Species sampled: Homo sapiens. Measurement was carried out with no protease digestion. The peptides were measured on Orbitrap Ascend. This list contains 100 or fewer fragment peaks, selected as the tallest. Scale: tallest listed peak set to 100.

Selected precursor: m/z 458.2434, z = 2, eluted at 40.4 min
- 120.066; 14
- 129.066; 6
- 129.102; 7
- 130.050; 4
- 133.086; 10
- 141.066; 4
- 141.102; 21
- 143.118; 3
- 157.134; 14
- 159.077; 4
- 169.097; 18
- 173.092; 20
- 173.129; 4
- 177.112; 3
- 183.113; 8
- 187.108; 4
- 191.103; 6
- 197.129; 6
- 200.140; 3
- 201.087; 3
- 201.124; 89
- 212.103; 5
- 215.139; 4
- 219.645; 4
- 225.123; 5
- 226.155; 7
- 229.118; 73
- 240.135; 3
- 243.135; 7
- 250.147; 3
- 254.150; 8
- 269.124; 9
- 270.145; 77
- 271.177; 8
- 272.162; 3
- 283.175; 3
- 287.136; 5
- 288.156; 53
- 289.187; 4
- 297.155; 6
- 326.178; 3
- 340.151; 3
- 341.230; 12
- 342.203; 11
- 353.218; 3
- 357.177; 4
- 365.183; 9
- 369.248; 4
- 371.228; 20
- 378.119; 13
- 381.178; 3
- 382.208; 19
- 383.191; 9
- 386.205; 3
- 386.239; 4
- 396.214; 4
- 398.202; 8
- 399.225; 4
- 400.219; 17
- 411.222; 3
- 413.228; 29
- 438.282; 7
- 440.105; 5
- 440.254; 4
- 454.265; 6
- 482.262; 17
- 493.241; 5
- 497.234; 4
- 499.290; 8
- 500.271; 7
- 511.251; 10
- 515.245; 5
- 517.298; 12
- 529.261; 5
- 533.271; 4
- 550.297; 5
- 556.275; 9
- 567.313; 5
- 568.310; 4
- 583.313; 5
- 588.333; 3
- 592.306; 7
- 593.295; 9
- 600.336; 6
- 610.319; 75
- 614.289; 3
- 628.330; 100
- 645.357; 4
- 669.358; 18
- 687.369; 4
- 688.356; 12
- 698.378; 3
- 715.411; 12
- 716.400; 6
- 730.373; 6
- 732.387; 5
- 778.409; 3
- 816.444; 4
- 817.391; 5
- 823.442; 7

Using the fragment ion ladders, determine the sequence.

The precursor ion (m/z 458.2434, charge 2+) has a neutral mass of 914.472 Da.

y ladder (C-terminus first), start = water + proton (19.018):
y1 120.066: +101.048 = T
y2 191.103: +71.037 = A
y3 288.156: +97.053 = P
y? 687.369: +399.213 = an open gap
Remaining mass between the last y ion and MH+: 228.11 = a gap that fits D + L/I, or E + V, or M + P (order open)

We read the b series from the N-terminus, starting from a proton (1.007):
b2 229.118: +228.111 = a gap that fits D + L/I, or E + V, or M + P (order open)
b3 342.203: +113.085 = L/I
b4 399.225: +57.022 = G
b5 500.271: +101.046 = T
b6 628.330: +128.059 = Q
The gap from the last b ion to the whole peptide (MH+, less water) is 269.14, which corresponds to an open gap

The steps fix <228.111>LGTQPAT, where a mass stands for residues that they leave open. L is written for L/I.

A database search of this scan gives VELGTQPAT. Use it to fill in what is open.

VE weighs 228.111, for the gap of 228.111.
Total: 914.471 Da calculated, 914.472 Da from the precursor.

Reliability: 0.99
Annotated peaks:
120.066	y1
141.066	internal GT-H2O
141.102	internal PA-CO
159.077	internal GT
169.097	internal PA
173.092	y2-H2O
191.103	y2
201.124	a2
215.139	internal EL-CO
225.123	internal EL-H2O
229.118	b2
243.135	internal EL
254.150	internal LGT-H2O
269.124	internal GTQ-H2O
270.145	y3-H2O
272.162	internal LGT
287.136	internal GTQ
288.156	y3
297.155	internal QPA
342.203	b3
371.228	a4
398.202	y4-H2O
399.225	b4
400.219	internal LGTQ
482.262	b5-H2O
500.271	b5
556.275	y6-H2O
600.336	a6
610.319	b6-H2O
628.330	b6
669.358	y7-H2O
687.369	y7
778.409	b8-H2O